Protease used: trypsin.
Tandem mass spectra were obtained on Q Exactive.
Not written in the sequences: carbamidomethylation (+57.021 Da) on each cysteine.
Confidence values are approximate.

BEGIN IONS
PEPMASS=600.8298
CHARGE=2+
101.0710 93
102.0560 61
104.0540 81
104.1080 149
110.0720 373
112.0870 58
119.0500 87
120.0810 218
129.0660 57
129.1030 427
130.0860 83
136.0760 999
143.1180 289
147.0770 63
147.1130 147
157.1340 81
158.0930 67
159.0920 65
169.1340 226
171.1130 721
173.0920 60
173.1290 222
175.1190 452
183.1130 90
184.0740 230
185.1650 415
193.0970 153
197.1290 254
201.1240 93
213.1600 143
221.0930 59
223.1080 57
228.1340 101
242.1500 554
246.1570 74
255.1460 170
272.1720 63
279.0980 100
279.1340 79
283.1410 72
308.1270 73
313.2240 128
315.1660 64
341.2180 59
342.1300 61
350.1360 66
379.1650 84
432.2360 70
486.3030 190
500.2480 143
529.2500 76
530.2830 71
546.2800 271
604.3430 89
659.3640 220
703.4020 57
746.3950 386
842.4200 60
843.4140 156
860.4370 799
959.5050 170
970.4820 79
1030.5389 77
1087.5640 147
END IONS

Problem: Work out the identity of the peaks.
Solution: 175.1190 -> y_1 | 246.1570 -> y_2 | 432.2360 -> y_3 | 546.2800 -> y_4 | 659.3640 -> y_5 | 746.3950 -> y_6 | 860.4370 -> y_7 | 959.5050 -> y_8 | 1030.5389 -> y_9 | 1087.5640 -> y_10 | 171.1130 -> b_2 | 242.1500 -> b_3 | 341.2180 -> b_4 | 158.0930 -> y_1-NH3 | 529.2500 -> y_4-NH3 | 842.4200 -> y_7-H2O | 843.4140 -> y_7-NH3 | 143.1180 -> a_2 | 313.2240 -> a_4 | 101.0710 -> int. GA-CO | 129.0660 -> int. GA | 173.1290 -> int. SI-CO | 183.1130 -> int. SI-H2O | 201.1240 -> int. SI | 228.1340 -> int. IN | 315.1660 -> int. NSI | 112.0870 -> R-NH3 immonium | 159.0920 -> W immonium

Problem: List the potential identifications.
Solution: LGAVNSINWAR
Confidence: 99%

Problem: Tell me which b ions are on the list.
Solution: b2, b3 and b4.

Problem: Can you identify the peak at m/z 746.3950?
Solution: The peak at m/z 746.3950 belongs to y_6, i.e. the last 6 residues (SINWAR), charge 1+.

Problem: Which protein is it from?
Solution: Threonine synthase (NCU03425, Q1K5C3), residues 245 to 255.

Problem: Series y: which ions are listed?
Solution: y1, y2, y3, y4, y5, y6, y7, y8, y9 and y10.